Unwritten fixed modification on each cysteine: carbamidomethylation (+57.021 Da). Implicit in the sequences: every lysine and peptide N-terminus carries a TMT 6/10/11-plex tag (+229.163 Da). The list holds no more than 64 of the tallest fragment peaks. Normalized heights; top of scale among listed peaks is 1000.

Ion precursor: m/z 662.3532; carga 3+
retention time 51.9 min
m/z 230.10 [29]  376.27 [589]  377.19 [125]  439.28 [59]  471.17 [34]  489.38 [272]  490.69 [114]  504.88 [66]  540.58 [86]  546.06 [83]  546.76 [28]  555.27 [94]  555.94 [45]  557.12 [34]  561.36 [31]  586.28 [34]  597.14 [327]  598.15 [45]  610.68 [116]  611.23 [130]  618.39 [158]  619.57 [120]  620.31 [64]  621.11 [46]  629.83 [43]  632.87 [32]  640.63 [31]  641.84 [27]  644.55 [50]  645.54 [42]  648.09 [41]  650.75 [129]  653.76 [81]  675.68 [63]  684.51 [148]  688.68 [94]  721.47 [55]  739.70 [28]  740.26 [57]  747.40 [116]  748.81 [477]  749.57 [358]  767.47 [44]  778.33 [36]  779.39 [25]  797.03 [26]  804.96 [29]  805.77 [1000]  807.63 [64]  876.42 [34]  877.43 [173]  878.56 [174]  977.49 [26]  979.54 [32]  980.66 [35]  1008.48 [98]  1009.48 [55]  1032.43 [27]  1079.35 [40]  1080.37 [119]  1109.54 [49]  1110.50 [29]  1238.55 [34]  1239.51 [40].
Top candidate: ADTGFGVMTEEELK
Estimated probability: 99%
Elemental formula: C81[13C]8H143N17[15N]2O29S; Monoisotopic mass: 1984.0229 Da; Explained intensity: 56%; Bond coverage: 9 of 13; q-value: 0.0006; Protein match: Bifunctional protein HldE (hldE, Q7AAQ7); Position in protein: 316-329; Species: Escherichia coli
Peak labels:
ion	m/z
y1	376.27
y1 M+1	377.19
y2	489.38
b8^2+	504.88
b9^2+ or y7^2+	555.27
b10-H2O^2+	610.68
y3	618.39
y9^2+	632.87
b11^2+	684.51
b5	721.47
y4	747.40
b12^2+	748.81
b6	778.33
b13^2+	805.77
y5	876.42
b7	877.43
y6	977.49
b8	1008.48
b8 M+1	1009.48
b9	1109.54
b9 M+1	1110.50
b10	1238.55

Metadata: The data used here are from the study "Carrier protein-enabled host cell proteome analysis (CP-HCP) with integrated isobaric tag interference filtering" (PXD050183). Derived from Escherichia coli. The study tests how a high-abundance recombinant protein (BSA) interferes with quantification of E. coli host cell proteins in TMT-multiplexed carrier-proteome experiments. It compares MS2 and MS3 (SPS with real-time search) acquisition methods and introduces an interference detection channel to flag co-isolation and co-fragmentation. Conditions of this sample: strain: DH5-alpha; material: cell lysate digest; medium: LB broth. Peptides were produced with trypsin as the protease. For these measurements the instrument was Orbitrap Fusion and fragmentation was done by CID. Fragment m/z values are accurate only to about 0.5.